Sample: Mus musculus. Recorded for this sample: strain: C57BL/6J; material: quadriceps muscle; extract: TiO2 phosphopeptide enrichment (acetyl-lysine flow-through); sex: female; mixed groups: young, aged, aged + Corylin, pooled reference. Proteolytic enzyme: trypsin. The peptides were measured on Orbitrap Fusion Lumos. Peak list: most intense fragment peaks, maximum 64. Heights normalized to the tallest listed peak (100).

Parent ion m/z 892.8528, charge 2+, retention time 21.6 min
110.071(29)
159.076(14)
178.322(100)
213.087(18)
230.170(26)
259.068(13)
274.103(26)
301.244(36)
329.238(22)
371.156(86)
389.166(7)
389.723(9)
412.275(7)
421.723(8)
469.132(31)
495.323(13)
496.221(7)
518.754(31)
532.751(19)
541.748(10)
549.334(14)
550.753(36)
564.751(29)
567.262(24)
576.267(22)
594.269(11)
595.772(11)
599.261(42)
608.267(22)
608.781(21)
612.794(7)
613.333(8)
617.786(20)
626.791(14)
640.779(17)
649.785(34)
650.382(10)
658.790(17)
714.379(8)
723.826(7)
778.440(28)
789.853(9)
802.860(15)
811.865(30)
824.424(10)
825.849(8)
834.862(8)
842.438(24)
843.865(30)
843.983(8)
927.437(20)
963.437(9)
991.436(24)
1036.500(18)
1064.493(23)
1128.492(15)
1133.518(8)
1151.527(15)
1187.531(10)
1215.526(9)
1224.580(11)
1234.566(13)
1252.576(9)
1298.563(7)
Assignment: [+229.1629]-VM[+15.9949]HTQC[+45.9877]HSTPDS[+79.9663]A - 80% / [+229.1629]-VM[+15.9949]HTQC[+45.9877]HST[+79.9663]PDSA - 15%
Localization is not certain.
Neutral mass: 1783.691 Da
Fragment matches under the best match: 110.07 = immonium H; 159.08 = y2-98; 213.09 = internal PD; 230.17 = intact tag; 274.10 = y3-98; 301.24 = a1; 329.24 = b1; 371.16 = y4-98; 412.28 = b2-64; 469.13 = y4; 496.22 = b6^2; 549.33 = b3-64; 564.75 = b7^2; 599.26 = b8-18^2; 608.27 = b8^2; 613.33 = b3; 649.79 = b9-18^2; 650.38 = b4-64; 658.79 = b9^2; 714.38 = b4; 778.44 = b5-64; 824.42 = b5-18; 842.44 = b5; 843.87 = precursor-98^2; 927.44 = b6-64; 963.44 = a6; 991.44 = b6; 1064.49 = b7-64; 1128.49 = b7; 1151.53 = b8-64; 1187.53 = a8; 1215.53 = b8; 1252.58 = b9-64; 1298.56 = b9-18